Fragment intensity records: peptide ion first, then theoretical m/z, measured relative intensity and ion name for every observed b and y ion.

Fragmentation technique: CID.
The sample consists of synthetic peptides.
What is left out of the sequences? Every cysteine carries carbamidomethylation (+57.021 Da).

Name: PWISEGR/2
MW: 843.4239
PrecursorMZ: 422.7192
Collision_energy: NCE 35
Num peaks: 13
175.119 1 y1
232.140 126 y2
281.153 3 y5(2+)
284.139 624 b2
361.183 29 y3
374.193 18 y6(2+)
397.223 131 b3
448.215 384 y4
484.255 12 b4
561.299 999 y5
613.298 43 b5
670.320 2 b6
747.378 165 y6

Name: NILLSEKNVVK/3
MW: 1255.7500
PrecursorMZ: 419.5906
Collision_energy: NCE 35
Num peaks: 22
147.113 16 y1
173.128 10 y3(2+)
228.134 146 b2
230.150 4 y4(2+)
246.181 13 y2
294.197 8 y5(2+)
341.218 24 b3
345.250 13 y3
399.740 114 b7(2+)
402.235 65 y7(2+)
454.302 8 b4
456.761 6 b8(2+)
458.777 99 y8(2+)
459.293 28 y4
506.295 31 b9(2+)
515.319 999 y9(2+)
555.830 9 b10(2+)
571.861 75 y10(2+)
587.388 17 y5
670.377 1 b6
803.462 1 y7
1011.583 1 b9

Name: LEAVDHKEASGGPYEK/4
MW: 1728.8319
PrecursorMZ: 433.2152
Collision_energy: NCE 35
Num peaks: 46
147.113 15 y1
220.113 1 y3(2+)
243.134 113 b2
265.145 3 b7(3+)
268.639 183 y4(2+)
276.155 9 y2
297.150 50 y5(2+)
308.159 1 b8(3+)
314.171 17 b3
325.661 27 y6(2+)
331.838 9 b9(3+)
333.166 9 b6(2+)
360.849 14 b10(3+)
369.177 15 y7(2+)
379.856 6 b11(3+)
397.214 8 b7(2+)
398.863 48 b12(3+)
401.532 82 y11(3+)
404.695 5 y8(2+)
413.239 9 b4
439.219 39 y3
439.874 30 y12(3+)
461.735 2 b8(2+)
469.217 2 y9(2+)
472.897 35 y13(3+)
485.569 4 b14(3+)
496.576 999 y14(3+)
497.254 999 b9(2+)
528.266 78 b5
536.271 102 y4
539.590 409 y15(3+)
569.280 22 b11(2+)
593.293 24 y5
597.791 157 b12(2+)
601.794 26 y11(2+)
646.318 13 b13(2+)
650.314 56 y6
659.307 56 y12(2+)
665.325 5 b6
727.849 16 b14(2+)
737.346 15 y7
792.370 1 b15(2+)
808.384 4 y8
922.463 2 b8
937.426 2 y9
1065.521 1 y10

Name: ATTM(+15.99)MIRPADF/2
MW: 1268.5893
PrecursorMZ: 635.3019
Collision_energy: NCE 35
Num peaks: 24
274.140 1 b3
281.113 36 y2
303.156 1 y5(2+)
352.150 4 y3
411.204 3 b7(2+)
421.175 11 b4
425.218 1 y7(2+)
449.203 829 y4
459.730 1 b8(2+)
495.249 12 b9(2+)
498.736 12 y8(2+)
549.260 171 y9(2+)
552.762 205 b10(2+)
599.783 10 y10(2+)
605.304 448 y5
665.300 182 b6
718.388 79 y6
821.401 999 b7
849.429 54 y7
918.454 1 b8
989.491 49 b9
996.464 29 y8
1097.512 13 y9
1104.518 18 b10

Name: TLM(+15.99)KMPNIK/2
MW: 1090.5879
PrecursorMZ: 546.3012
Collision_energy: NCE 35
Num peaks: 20
215.139 52 b2
236.150 4 y4(2+)
260.197 46 y2
311.159 4 b5(2+)
362.174 54 b3
374.240 35 y3
416.706 46 b7(2+)
439.235 999 y7(2+)
471.293 388 y4
473.248 81 b8(2+)
490.269 108 b4
495.777 107 y8(2+)
602.333 339 y5
621.310 179 b5
718.363 46 b6
730.428 328 y6
832.406 77 b7
877.463 309 y7
945.490 178 b8
990.547 1 y8

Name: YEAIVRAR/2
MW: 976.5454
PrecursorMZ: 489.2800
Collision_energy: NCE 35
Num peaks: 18
175.119 90 y1
246.156 55 y2
251.166 7 y4(2+)
293.113 215 b2
307.708 28 y5(2+)
343.227 999 y6(2+)
364.150 154 b3
402.224 53 b7(2+)
402.257 53 y3
407.748 62 y7(2+)
477.234 43 b4
501.326 68 y4
576.303 2 b5
614.410 43 y5
685.447 89 y6
732.404 78 b6
803.441 74 b7
814.489 8 y7

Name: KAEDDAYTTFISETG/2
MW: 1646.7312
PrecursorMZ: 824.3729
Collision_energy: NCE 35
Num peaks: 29
306.130 8 y3
329.182 12 b3
393.162 82 y4
444.209 19 b4
498.219 18 b9(2+)
506.246 108 y5
559.236 36 b5
571.754 47 b10(2+)
628.296 138 b11(2+)
630.273 125 b6
653.314 166 y6
671.812 63 b12(2+)
736.333 152 b13(2+)
754.362 96 y7
786.857 999 b14(2+)
793.336 345 b7
855.409 145 y8
894.384 155 b8
995.432 224 b9
1018.473 91 y9
1089.510 21 y10
1142.500 204 b10
1204.537 3 y11
1255.584 595 b11
1319.564 6 y12
1342.616 73 b12
1448.606 1 y13
1471.659 86 b13
1519.643 9 y14